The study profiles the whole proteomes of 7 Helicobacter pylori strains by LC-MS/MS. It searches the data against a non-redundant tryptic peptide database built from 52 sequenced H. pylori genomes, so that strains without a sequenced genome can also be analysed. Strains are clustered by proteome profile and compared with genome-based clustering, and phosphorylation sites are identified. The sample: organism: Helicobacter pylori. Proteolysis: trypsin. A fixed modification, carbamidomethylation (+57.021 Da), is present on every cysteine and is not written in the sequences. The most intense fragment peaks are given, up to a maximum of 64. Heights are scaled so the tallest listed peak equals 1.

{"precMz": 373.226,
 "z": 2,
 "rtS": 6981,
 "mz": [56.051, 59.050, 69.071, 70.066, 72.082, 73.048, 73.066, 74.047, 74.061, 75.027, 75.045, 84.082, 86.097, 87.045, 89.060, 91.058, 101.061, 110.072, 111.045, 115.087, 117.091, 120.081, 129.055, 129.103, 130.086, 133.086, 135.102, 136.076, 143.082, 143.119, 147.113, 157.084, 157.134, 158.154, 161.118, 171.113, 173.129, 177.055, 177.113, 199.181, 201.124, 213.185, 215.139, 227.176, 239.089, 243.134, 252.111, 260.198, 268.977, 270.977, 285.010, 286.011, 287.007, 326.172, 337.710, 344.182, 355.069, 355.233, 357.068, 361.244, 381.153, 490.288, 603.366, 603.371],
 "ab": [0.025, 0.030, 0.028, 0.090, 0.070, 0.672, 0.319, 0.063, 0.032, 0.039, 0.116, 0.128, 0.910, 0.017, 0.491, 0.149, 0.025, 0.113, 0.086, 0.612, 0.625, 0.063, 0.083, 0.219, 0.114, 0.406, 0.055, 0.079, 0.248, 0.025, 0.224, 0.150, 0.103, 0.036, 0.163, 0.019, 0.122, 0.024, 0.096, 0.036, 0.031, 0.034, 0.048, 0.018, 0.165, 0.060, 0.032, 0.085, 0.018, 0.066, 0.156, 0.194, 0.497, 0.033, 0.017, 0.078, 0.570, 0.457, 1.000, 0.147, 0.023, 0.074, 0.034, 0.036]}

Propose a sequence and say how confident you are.
  AALETLK (prob. 99%)

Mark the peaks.
m/z 74.061: T immonium
m/z 84.082: K-NH3 immonium
m/z 86.097: L/I immonium
m/z 115.087: a2
m/z 129.103: y1-H2O
m/z 130.086: y1-NH3
m/z 143.082: b2
m/z 147.113: y1
m/z 260.198: y2
m/z 326.172: internal LET-H2O
m/z 337.710: y6++
m/z 344.182: internal LET
m/z 361.244: y3
m/z 490.288: y4
m/z 603.371: y5

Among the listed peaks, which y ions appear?
y1, y2, y3, y4, y5 and y6.

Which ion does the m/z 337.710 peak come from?
The ion observed at m/z 337.710 is y6++. It represents the last 6 residues (ALETLK), charge 2+.

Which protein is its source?
Threonine synthase (thrC, O24924, Helicobacter pylori), residues 438 to 444.

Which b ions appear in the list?
b2.